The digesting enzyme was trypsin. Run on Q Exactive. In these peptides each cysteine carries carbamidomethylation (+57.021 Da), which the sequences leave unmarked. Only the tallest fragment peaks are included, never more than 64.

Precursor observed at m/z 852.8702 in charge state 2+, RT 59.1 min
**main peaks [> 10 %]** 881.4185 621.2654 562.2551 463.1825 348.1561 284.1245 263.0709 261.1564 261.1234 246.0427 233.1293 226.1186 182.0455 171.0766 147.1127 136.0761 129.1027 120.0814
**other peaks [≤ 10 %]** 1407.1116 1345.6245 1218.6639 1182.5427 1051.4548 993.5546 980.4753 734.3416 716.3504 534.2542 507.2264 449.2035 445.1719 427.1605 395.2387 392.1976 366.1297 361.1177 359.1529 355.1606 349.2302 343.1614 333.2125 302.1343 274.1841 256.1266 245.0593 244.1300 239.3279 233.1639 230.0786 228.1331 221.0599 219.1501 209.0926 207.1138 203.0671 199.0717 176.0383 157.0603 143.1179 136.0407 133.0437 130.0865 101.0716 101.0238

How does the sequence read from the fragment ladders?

The precursor ion (m/z 852.8702, charge 2+) has a neutral mass of 1703.726 Da.

y ions: C-terminus first, starting mass water plus a proton (19.018):
y1 147.1127: +128.0949 = K
y2 261.1564: +114.0437 = N
y3 392.1976: +131.0412 = M
y4 507.2264: +115.0288 = D
y5 621.2654: +114.0390 = N
y6 734.3416: +113.0762 = L/I
y7 881.4185: +147.0769 = F
y8 980.4753: +99.0568 = V
y10 1182.5427: +202.0674 = perhaps A + M, or D + S (order unknown)
y11 1345.6245: +163.0818 = Y
Subtracting the last y ion from MH+: 359.11 = residues not identified by this step

From these steps alone: [gap 359.11]Y[gap 202.0674]VFLNDMNK. I and L are not distinguished.

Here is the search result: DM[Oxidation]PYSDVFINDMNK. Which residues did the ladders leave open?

- DM[Oxidation]P: calculated 359.115, observed 359.11
- SD: calculated 202.059, observed 202.0674
Whole peptide: calculated 1703.717 Da, measured 1703.726.

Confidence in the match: confident
Assignments:
147.1127	y1
261.1564	y2
392.1976	y3
507.2264	y4
621.2654	y5
734.3416	y6
881.4185	y7
980.4753	y8
1182.5427	y10
1345.6245	y11
263.0709	b2
129.1027	y1-H2O
130.0865	y1-NH3
244.1300	y2-NH3
716.3504	y6-H2O
199.0717	b2-CH4SO
245.0593	b2-H2O
284.1245	int(SDV-H2O)
302.1343	int(SDV)
343.1614	int(IND)
348.1561	int(PYS)
361.1177	int(NDM)
366.1297	int(YSD)
449.2035	int(SDVF)
463.1825	int(PYSD)
120.0814	imm F
136.0761	imm Y